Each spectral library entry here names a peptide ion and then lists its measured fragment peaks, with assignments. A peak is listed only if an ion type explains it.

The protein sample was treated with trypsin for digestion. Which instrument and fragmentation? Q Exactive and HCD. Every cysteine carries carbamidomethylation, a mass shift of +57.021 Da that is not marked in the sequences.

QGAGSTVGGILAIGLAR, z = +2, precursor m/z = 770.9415
175.119|34[y1] 186.087|15[b2] 201.123|19[int TV] 228.134|12[int GGI] 240.097|13[b3-NH3] 257.124|14[b3] 284.196|28[int GIL] 297.120|22[b4-NH3] 416.262|25[y4] 529.345|14[y5]
600.385|20[y6] 713.468|28[y7] 761.938|87[precursor-H2O^2+] 883.575|20[y9] 940.593|100[y10] 1039.663|37[y11] 1140.716|22[y12] 1284.768|16[y14]
P(correct): 0.99

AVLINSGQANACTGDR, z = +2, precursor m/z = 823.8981
143.118|17[a2] 171.113|49[b2] 175.119|16[y1] 199.180|16[int LI-CO] 202.082|4[int NS] 227.174|9[int LI] 228.134|5[int IN] 284.196|100[b3] 341.218|8[int LIN] 347.167|10[y3]
369.285|10[a4] 397.281|14[b4] 448.215|10[y4] 608.244|16[y5] 625.761|6[y12^2+] 673.791|5[y13-NH3^2+] 679.281|17[y6] 682.303|7[y13^2+] 730.328|6[y14-NH3^2+] 793.324|24[y7]
815.387|5[precursor-NH3^2+] 864.362|32[y8] 992.424|11[y9] 1049.439|39[y10] 1119.447|5[y11-NH3] 1136.472|42[y11] 1232.513|5[y12-H2O] 1233.490|16[y12-NH3] 1250.516|86[y12] 1346.580|5[y13-NH3]
1363.598|18[y13] 1476.679|6[y14]
P(correct): 0.99